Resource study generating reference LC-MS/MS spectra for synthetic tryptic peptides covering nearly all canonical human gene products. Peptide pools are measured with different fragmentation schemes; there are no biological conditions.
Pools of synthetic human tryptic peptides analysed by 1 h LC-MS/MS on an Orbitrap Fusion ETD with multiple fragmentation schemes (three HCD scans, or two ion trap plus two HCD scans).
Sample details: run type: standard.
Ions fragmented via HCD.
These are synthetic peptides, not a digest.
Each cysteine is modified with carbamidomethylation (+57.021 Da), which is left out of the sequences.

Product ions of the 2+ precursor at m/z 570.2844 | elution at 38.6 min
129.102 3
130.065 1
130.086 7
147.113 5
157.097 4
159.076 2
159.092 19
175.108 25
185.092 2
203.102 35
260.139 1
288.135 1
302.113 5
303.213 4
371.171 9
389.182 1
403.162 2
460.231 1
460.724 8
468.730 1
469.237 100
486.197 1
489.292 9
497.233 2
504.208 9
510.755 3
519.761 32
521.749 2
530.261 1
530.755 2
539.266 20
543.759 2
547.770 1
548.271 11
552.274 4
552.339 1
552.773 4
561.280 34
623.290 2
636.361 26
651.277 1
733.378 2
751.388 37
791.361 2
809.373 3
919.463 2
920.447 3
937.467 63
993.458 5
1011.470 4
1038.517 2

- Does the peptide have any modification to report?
  Negative.

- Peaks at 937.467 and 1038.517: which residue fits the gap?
  The interval measures 101.050 and matches threonine (T), residue mass 101.048.

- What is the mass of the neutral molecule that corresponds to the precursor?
  Take the m/z, subtract 1.00728, multiply what remains by 2, and you get 1138.554 Da.

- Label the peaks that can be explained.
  [(147.113, "y1"), (303.213, "y2"), (489.292, "y3"), (636.361, "y4"), (751.388, "y5"), (937.467, "y6"), (469.237, "y6^2"), (1038.517, "y7"), (519.761, "y7^2"), (203.102, "b2"), (389.182, "b3"), (504.208, "b4"), (651.277, "b5"), (993.458, "b7"), (497.233, "b7^2"), (129.102, "y1-18"), (130.086, "y1-17"), (733.378, "y5-18"), (919.463, "y6-18"), (920.447, "y6-17"), (460.231, "y6-18^2"), (460.724, "y6-17^2"), (510.755, "y7-18^2"), (185.092, "b2-18"), (371.171, "b3-18"), (486.197, "b4-18"), (175.108, "a2"), (561.280, "parent-18^2"), (260.139, "internal-TW-28"), (288.135, "internal-TW"), (302.113, "internal-WD"), (403.162, "internal-TWD"), (159.092, "imm(W)")]

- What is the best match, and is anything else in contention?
  TTWDFWRK
Match confidence: confident

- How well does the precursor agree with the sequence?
  The computed m/z is 570.2853; the error is therefore -1.5 ppm.

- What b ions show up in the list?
  b2, b3, b4, b5 and b7.

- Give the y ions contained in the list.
  y1, y2, y3, y4, y5, y6 and y7.